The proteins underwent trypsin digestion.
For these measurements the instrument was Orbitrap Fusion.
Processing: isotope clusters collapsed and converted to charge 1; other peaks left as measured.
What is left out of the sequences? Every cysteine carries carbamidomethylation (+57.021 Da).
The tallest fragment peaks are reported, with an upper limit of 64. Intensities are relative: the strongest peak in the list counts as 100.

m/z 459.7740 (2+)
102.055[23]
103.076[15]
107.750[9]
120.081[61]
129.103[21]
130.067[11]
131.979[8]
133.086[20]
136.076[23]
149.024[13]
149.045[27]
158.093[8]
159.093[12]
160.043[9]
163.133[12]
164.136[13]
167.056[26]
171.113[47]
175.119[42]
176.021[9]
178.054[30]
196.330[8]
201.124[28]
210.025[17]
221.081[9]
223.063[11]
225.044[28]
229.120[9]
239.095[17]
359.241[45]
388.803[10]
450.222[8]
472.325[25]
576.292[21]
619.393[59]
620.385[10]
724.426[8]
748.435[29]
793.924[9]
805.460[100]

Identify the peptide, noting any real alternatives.
LGEFIALR [fairly confident, 90%]; or IGELFALR [doubtful, 10%]

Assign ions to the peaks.
immonium E at 102.055; immonium F at 120.081; y1-NH3 at 158.093; b2 at 171.113; y1 at 175.119; y3 at 359.241; y4 at 472.325; y5 at 619.393; y6 at 748.435; y7 at 805.460

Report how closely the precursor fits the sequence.
Calculated m/z: 459.7740; error: 0.0 ppm.